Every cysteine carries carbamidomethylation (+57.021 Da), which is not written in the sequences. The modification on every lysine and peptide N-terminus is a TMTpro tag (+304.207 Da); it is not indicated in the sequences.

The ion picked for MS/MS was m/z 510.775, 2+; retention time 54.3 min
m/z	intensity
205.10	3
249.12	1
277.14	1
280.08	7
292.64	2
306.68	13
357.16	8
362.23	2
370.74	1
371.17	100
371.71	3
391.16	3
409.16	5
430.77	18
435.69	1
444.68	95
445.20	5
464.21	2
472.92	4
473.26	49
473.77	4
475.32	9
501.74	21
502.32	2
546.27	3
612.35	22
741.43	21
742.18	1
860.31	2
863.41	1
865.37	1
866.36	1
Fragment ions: 280.08 (y3 +FGG); 409.16 (y4 +E); 546.27 (y5 +H); 362.23 (b1 +G); 475.32 (b2 +L); 612.35 (b3 +H); 741.43 (b4 +E); 371.17 (b4++); 444.68 (b5++ +F); 473.26 (b6++ +G); 391.16 (y4-H2O); 501.74 (parent-H2O++)
Peptide call: GLHEFGG, confident
Mods: only the fixed ones; Elemental formula: C40[13C]7H70N10[15N]2O13; Calculated mass: 1019.5361 Da; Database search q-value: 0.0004; Protein match: ATPase involved in DNA repair (KY5_1296, A0A291Q4B5); Location: 404-410; Organism: Streptomyces formicae; Neutral mass: 1019.535 Da

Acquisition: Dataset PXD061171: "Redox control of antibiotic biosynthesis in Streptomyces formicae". Sample: Streptomyces formicae. Cleaved with trypsin. Acquisition: CID on Orbitrap Eclipse. Fragment masses are of low resolution, good to about 0.5 m/z.